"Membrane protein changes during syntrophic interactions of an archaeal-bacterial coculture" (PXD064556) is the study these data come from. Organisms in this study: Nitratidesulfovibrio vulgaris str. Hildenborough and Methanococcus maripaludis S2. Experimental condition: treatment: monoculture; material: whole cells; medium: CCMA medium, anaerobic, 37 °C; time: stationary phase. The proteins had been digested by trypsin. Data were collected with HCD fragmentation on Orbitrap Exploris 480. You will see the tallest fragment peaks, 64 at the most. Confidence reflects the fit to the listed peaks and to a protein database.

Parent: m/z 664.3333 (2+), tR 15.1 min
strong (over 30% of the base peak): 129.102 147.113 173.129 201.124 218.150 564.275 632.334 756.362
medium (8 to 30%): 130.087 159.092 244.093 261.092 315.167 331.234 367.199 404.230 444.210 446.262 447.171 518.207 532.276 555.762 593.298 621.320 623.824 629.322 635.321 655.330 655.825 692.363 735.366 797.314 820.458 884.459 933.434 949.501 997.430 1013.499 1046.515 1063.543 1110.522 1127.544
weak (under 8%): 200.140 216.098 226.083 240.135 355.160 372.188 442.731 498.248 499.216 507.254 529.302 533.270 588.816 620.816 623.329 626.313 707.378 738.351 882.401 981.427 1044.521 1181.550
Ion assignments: 147.113: y1 +K; 218.150: y2 +A; 331.234: y3 +L; 446.262: y4 +D; 593.298: y5 +M[+15.9949]; 756.362: y6 +Y; 884.459: y7 +K; 442.731: y7^2; 1013.499: y8 +E; 507.254: y8^2; 1127.544: y9 +N; 564.275: y9^2; 620.816: y10^2 +L; 201.124: b2 +SL; 315.167: b3 +N; 444.210: b4 +E; 735.366: b6 +KY; 882.401: b7 +M[+15.9949]; 997.430: b8 +D; 499.216: b8^2; 1110.522: b9 +L; 555.762: b9^2; 1181.550: b10 +A; 129.102: y1-H2O; 130.087: y1-NH3; 200.140: y2-H2O; 529.302: y5-CH4SO; 692.363: y6-CH4SO; 738.351: y6-H2O; 820.458: y7-CH4SO; 949.501: y8-CH4SO; 498.248: y8-H2O^2; 1063.543: y9-CH4SO; 532.276: y9-CH4SO^2; 588.816: y10-CH4SO^2; 933.434: b8-CH4SO; 1046.515: b9-CH4SO; 173.129: a2; 707.378: a6; 632.334: prec-CH4SO^2; 655.330: prec-H2O^2; 655.825: prec-NH3^2; 216.098: internal NE-CO; 226.083: internal NE-H2O; 244.093: internal NE; 372.188: internal NEK; 621.320: y10^2 13C
Suggested sequence: SLNEKYM[+15.9949]DLAK
Probability correct: 99%
Formula: C57H94N14O20S
Theoretical neutral mass: 1326.6490 Da
Precursor error: +2.3 ppm
Explained intensity: 84%
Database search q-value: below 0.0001
Protein's organism: Methanococcus maripaludis
Observed mass: 1326.652 Da